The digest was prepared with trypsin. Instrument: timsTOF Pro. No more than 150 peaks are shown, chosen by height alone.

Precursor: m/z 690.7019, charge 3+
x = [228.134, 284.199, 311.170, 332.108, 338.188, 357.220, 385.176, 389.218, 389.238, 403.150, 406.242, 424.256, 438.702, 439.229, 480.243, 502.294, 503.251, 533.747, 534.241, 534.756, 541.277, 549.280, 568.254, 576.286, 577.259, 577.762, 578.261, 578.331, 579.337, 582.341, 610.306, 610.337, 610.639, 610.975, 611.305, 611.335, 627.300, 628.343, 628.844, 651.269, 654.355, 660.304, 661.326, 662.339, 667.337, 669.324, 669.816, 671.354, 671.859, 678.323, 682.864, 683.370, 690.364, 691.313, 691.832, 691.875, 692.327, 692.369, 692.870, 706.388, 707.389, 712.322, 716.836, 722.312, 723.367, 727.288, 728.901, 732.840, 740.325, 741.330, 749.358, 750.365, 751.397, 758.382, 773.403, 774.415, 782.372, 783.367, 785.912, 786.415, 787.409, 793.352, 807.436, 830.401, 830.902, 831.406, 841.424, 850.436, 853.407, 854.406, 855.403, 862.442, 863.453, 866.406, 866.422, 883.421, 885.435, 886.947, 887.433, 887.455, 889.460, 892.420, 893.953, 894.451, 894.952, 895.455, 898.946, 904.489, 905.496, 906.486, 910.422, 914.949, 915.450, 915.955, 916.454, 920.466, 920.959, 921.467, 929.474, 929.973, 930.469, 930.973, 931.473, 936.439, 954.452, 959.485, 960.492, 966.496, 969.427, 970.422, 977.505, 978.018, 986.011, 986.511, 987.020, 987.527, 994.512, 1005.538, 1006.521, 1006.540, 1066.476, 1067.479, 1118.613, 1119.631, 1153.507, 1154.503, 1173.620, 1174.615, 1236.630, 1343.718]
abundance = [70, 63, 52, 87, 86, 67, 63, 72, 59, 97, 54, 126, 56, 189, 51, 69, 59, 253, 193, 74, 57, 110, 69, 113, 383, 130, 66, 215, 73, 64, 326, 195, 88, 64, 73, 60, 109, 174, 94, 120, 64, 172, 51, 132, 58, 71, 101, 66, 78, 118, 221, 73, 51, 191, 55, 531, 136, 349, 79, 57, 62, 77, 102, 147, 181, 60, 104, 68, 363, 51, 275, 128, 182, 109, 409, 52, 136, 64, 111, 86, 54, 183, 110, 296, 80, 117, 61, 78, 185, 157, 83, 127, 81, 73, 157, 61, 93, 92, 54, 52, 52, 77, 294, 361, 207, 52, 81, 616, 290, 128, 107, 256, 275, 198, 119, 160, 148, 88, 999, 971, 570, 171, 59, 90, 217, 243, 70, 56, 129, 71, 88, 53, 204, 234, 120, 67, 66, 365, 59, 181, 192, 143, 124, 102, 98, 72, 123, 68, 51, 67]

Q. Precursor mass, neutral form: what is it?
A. From (m/z − 1.00728) × 3 we get 2069.084 Da.

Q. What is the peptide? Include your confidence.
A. {"VLASEDISHITPTQGFNIK": 0.99}

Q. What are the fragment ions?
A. b3 at 284.199, int(SED) at 332.108, int(SHIT) at 439.229, y5 at 578.331, y5 iso1 at 579.337, y11^2+ at 628.343, y11^2+ iso1 at 628.844, y12^2+ at 671.859, y6 at 706.388, y14^2+ at 785.912, y14^2+ iso1 at 786.415, y7 at 807.436, y15-H2O^2+ at 841.424, y15^2+ at 850.436, y16-NH3^2+ at 885.435, y16^2+ at 893.953, y16^2+ iso1 at 894.451, y16^2+ iso2 at 894.952, y16^2+ iso3 at 895.455, y8 at 904.489, y8 iso1 at 905.496, y17-H2O^2+ at 920.466, y17-H2O^2+ iso1 at 920.959, y17-H2O^2+ iso2 at 921.467, y17^2+ at 929.474, y17^2+ iso1 at 929.973, y17^2+ iso2 at 930.469, y17^2+ iso3 at 930.973, y18-NH3^2+ at 977.505, y18^2+ at 986.011, y18^2+ iso1 at 986.511, y18^2+ iso2 at 987.020, y18^2+ iso3 at 987.527, y9 at 1005.538, y9 iso1 at 1006.540, y10 at 1118.613

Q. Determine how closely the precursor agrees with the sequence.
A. Calculation gives m/z 690.7004, hence an error of +2.2 ppm.

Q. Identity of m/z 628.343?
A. Ion: y11^2+. m/z: 628.343. Corresponds to the last 11 residues (HITPTQGFNIK), charge 2+.

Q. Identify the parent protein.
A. ADP-ribosylation factor-like protein 3 (EDS130_LOCUS3033, A0A813VAC2, Adineta ricciae), residues 36 to 54; it is shared, with other genes numbering 12.

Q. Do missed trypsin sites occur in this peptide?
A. The peptide contains none.